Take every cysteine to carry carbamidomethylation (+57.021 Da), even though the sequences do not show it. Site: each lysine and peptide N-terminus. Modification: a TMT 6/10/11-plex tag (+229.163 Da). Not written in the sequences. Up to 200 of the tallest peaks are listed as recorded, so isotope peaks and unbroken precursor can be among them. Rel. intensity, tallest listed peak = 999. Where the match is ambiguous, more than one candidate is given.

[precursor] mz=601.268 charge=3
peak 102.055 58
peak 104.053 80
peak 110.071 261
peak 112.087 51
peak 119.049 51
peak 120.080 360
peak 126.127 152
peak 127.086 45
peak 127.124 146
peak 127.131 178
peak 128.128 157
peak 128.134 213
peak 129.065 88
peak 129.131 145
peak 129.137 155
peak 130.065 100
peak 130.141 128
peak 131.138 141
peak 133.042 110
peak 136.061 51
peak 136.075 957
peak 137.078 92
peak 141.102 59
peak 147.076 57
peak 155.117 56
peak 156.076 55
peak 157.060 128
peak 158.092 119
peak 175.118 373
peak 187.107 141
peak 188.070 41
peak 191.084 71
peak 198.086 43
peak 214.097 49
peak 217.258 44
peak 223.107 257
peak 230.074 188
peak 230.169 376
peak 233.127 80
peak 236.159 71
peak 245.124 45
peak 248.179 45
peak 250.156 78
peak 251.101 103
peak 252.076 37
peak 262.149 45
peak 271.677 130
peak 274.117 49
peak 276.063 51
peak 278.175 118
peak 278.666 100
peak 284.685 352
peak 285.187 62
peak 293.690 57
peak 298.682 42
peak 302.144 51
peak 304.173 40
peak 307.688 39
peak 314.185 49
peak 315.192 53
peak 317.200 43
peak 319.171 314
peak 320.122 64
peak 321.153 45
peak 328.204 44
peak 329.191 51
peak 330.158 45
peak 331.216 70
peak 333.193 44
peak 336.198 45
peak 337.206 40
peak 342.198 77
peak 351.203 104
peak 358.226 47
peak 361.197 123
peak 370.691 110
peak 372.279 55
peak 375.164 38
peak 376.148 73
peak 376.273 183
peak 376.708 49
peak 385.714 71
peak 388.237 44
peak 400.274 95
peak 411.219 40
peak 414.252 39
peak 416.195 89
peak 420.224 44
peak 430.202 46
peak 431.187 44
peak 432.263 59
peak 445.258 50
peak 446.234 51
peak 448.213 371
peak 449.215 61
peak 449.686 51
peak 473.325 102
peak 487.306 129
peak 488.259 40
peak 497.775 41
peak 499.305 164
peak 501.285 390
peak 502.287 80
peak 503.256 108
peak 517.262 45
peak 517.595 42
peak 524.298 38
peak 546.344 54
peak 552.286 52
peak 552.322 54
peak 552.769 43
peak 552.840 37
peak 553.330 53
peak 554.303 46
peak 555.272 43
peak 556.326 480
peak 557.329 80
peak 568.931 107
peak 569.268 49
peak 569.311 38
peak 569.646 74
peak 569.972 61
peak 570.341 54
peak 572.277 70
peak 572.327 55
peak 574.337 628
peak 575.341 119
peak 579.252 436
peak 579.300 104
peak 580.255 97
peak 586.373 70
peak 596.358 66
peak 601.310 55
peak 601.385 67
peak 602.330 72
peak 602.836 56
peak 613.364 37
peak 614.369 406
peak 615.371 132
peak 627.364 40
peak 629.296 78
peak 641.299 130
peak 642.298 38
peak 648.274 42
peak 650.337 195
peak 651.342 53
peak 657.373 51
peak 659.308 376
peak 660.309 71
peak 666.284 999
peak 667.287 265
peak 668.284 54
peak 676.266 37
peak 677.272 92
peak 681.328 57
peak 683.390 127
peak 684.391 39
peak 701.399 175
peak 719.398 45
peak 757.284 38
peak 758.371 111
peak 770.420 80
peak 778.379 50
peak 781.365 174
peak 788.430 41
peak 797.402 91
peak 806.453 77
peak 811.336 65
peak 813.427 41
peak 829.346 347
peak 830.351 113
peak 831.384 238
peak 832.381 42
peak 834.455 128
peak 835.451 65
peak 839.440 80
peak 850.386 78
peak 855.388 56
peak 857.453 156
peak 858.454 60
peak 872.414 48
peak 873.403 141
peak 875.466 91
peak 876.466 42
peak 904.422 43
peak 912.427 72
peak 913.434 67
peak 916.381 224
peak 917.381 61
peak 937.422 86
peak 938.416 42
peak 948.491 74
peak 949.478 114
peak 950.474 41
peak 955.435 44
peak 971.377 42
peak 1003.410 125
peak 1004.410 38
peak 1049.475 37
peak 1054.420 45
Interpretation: TTS[Phospho]LSSSYSMEGSR
Estimated confidence: 95%
Could also be: n/a
Modifications: phosphorylation on S3
Formula: C67[13C]4H118N18[15N]O31PS
Theoretical neutral mass: 1800.7804 Da
Explained intensity: 42%
Source protein: Protein NDRG2 (ndrg2, Q5PR98)
Measured neutral mass: 1800.782 Da
Labelled peaks: 666.284 y6; 136.075 imm(Y); 579.252 y5; 614.369 b4-H3PO4; 501.285 b3-H3PO4; 230.169 cleaved tag; 175.118 y1; 448.213 y4; 829.346 y7; 319.171 y3; 667.287 y6 isotope; 916.381 y8; 128.134 tag reporter; 127.131 tag reporter; 701.399 b5-H3PO4; 781.365 b5-H2O; 128.128 tag reporter; 129.137 tag reporter; 126.127 tag reporter; 127.124 tag reporter; 129.131 tag reporter; 131.138 tag reporter; 615.371 b4-H3PO4 isotope; 130.141 tag reporter; 1003.410 y9; 158.092 y1-NH3; 830.351 y7 isotope; 580.255 y5 isotope; 137.078 imm(Y) isotope; 875.466 b7-H3PO4; 104.053 imm(M); 502.287 b3-H3PO4 isotope; 331.216 b1; 811.336 y7-H2O; 917.381 y8 isotope; 449.215 y4 isotope; 432.263 b2; 102.055 imm(E); 668.284 y6 2nd isotope; 449.686 y8-H2O^2; 112.087 imm(R-NH3); 302.144 y3-NH3; 430.202 y4-H2O; 262.149 y2; 245.124 y2-NH3; 431.187 y4-NH3; 955.435 b7-H2O; 876.466 b7-H3PO4 isotope; 648.274 y6-H2O; 788.430 b6-H3PO4; 414.252 b2-H2O; 1004.410 y9 isotope

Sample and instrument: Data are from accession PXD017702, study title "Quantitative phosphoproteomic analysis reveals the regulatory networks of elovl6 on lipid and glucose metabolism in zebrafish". Taxon: Danio rerio. Experimental condition: material: liver; extract: IMAC phosphopeptide enrichment; tmt mix: wild type and elovl6 knockout livers. The proteins had been digested by trypsin. Fragmentation was carried out by HCD, with Q Exactive Plus as the instrument.